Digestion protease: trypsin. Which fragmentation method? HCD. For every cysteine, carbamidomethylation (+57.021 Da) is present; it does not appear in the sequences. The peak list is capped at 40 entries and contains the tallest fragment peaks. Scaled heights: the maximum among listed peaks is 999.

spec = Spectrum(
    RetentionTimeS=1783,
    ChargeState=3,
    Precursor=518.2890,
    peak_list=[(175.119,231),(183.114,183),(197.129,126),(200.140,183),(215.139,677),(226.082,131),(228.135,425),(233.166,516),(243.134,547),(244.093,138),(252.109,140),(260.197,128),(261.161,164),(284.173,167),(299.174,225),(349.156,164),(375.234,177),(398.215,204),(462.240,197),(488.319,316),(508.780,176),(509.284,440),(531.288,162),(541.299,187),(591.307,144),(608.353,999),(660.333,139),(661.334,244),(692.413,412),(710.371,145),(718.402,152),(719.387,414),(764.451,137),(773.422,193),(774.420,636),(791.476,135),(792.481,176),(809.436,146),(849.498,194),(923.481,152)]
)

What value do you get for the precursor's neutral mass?
Computed: 1551.845 Da. Method: (m/z − 1.00728) × 3.

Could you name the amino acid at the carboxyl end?
K (lysine).

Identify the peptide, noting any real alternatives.
1. LELNAYIQPINHK (99%)

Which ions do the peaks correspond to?
mz,ion
215.139,a2
243.134,b2
284.173,y2
299.174,internal-LNA
398.215,y3
541.299,b5
608.353,y5
719.387,y6-NH3
849.498,y7

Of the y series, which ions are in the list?
y2, y3, y5 and y7.